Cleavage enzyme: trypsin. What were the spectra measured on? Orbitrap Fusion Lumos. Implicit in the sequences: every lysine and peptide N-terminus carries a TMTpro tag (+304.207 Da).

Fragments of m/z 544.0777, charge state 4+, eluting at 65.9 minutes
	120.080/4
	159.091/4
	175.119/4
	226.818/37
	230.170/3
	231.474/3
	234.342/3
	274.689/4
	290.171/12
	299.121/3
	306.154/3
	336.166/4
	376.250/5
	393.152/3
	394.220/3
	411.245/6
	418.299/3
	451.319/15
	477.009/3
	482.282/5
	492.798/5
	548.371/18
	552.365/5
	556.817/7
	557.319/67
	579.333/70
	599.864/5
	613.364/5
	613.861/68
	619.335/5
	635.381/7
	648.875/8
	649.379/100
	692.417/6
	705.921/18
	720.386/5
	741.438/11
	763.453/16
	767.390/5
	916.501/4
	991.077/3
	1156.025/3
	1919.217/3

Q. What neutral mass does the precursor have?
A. The value is 2172.282 Da, the product of (m/z − 1.00728) and 4.

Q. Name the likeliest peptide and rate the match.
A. RPGALQGEIAIAIPAHVR - confident, 99%

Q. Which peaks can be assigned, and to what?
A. y1 175.119, y6+++ 231.474, y5++ 290.171, int. PAH 306.154, y3-NH3 394.220, y3 411.245, y4 482.282, b7++ 492.798, b8++ 557.319, y5 579.333, b9++ 613.861, b10++ 649.379, y6 692.417, b11++ 705.921, b12++ 741.438, y7 763.453, b17-H2O++ 991.077

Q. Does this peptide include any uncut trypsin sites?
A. No, none.

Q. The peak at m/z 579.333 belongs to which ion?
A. The signal at m/z 579.333 corresponds to y5, namely the last 5 residues (PAHVR), charge 1+.